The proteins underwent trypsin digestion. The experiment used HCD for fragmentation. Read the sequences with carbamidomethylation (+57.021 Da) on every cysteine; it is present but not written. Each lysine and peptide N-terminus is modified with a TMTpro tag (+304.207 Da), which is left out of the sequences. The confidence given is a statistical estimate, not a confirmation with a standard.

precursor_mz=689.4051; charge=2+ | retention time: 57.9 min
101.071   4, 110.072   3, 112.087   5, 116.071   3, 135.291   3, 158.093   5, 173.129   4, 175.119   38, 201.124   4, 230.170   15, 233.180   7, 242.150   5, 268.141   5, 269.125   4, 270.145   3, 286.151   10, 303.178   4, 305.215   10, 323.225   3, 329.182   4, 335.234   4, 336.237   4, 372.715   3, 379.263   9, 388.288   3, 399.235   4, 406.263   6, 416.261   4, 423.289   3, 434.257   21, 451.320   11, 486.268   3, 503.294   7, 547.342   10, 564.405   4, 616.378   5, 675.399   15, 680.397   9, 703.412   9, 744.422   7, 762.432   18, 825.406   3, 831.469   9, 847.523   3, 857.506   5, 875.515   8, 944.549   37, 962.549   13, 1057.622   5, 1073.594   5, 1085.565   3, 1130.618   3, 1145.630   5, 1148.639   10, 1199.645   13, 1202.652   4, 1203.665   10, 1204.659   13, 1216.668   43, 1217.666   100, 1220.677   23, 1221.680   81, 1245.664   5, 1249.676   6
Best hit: ELQSLSLQR, probability 0.99
Chemical formula: C53[13C]7H105N15[15N]2O19; Precursor mass error: +0.6 ppm; Explained intensity: 39%; Bond coverage: 8 of 8; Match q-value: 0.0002; Order taken from the database: none
Ions assigned:
101.071   4 Imm-Q, 110.072   3 ?, 112.087   5 Imm-R-NH3, 116.071   3 ?, 135.291   3 ?, 158.093   5 y1-NH3, 173.129   4 ?, 175.119   38 y1, 201.124   4 ?, 230.170   15 ?, 233.180   7 ?, 242.150   5 ?, 268.141   5 ?, 269.125   4 ?, 270.145   3 ?, 286.151   10 y2-NH3, 303.178   4 y2, 305.215   10 whole tag, 323.225   3 ?, 329.182   4 internal LQS, 335.234   4 ?, 336.237   4 ?, 372.715   3 ?, 379.263   9 ?, 388.288   3 ?, 399.235   4 y3-NH3, 406.263   6 a1, 416.261   4 y3, 423.289   3 ?, 434.257   21 b1, 451.320   11 ?, 486.268   3 y4-NH3, 503.294   7 y4, 547.342   10 b2, 564.405   4 ?, 616.378   5 y5, 675.399   15 b3, 680.397   9 precursor-H2O++, 703.412   9 y6, 744.422   7 b4-H2O, 762.432   18 b4, 825.406   3 ?, 831.469   9 y7, 847.523   3 a5, 857.506   5 b5-H2O, 875.515   8 b5, 944.549   37 y8, 962.549   13 b6, 1057.622   5 b7-H2O, 1073.594   5 ?, 1085.565   3 ?, 1130.618   3 ?, 1145.630   5 ?, 1148.639   10 ?, 1199.645   13 ?, 1202.652   4 ?, 1203.665   10 ?, 1204.659   13 ?, 1216.668   43 ?, 1217.666   100 ?, 1220.677   23 ?, 1221.680   81 ?, 1245.664   5 ?, 1249.676   6 ?